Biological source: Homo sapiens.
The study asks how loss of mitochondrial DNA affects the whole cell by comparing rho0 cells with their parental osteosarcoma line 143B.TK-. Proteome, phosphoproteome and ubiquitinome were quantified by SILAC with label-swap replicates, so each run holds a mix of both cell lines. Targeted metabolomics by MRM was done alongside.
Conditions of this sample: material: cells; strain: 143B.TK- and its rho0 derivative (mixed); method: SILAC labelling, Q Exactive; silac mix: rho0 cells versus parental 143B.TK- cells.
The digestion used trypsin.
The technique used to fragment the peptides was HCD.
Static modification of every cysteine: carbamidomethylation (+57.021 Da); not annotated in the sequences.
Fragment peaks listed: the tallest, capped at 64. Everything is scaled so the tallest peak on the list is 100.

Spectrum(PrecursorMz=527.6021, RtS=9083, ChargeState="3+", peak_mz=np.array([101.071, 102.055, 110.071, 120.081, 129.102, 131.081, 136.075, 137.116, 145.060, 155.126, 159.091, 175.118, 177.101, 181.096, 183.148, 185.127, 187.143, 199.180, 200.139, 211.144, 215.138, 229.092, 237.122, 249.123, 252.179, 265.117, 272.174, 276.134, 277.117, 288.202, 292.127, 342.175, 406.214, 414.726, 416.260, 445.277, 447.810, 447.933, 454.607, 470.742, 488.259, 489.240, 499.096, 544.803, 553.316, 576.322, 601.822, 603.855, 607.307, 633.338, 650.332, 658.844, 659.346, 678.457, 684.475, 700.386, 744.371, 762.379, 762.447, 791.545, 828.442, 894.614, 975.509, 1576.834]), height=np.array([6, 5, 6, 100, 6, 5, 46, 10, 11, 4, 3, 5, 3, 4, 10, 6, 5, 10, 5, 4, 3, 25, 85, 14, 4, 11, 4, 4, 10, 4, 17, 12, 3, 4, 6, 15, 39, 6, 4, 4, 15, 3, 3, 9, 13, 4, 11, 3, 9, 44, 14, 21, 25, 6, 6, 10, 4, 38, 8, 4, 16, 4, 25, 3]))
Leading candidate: TYNNIFQFHQLR (99%)
Modified residues: none; Formula: C73H105N21O19; Precursor error: -3.2 ppm; Organism: Homo sapiens; Residues whose order the peaks leave open: T1-Y2
What each peak is:
imm. Q: 101.071
imm. H: 110.071
imm. F: 120.081
imm. Y: 136.075
y1: 175.118
int. NN: 229.092
a2: 237.122
b2: 265.117
int. FQ: 276.134
y2: 288.202
int. NNI: 342.175
y6-17^2: 406.214
y6^2: 414.726
y3: 416.260
y7^2: 488.259
int. NNIF: 489.240
y8^2: 544.803
y4: 553.316
y9^2: 601.822
y10-17^2: 650.332
y10^2: 658.844
y10^2 13C: 659.346
y5: 700.386
y6: 828.442
y7: 975.509